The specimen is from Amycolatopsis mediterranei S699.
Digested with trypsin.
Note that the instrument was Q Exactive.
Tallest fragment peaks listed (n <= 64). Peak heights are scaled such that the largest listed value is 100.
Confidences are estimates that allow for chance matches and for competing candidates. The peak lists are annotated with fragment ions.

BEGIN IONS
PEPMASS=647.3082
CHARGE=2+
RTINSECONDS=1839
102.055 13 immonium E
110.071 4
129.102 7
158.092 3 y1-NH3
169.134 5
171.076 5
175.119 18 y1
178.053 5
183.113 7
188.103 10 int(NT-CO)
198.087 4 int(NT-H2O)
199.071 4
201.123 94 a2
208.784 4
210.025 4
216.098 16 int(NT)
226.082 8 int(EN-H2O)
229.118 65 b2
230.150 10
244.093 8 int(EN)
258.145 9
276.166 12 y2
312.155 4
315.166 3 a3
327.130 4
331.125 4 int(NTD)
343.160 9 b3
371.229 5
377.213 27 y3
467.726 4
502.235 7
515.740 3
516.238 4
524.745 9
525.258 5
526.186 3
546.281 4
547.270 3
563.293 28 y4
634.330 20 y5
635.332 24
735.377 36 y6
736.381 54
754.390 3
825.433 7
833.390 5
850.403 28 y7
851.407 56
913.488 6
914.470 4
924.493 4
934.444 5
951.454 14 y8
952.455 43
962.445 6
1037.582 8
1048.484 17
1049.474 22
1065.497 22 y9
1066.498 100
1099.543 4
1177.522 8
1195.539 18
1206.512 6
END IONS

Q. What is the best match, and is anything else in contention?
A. VENTDTAWTTR
Conf.: firm, 99%
Alternative assignments: nothing close

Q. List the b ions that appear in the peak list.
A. b2 and b3.

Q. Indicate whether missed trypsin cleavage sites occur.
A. Zero missed sites.

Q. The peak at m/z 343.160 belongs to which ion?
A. That peak, m/z 343.160, is b3: the first 3 residues (VEN), charge 1+.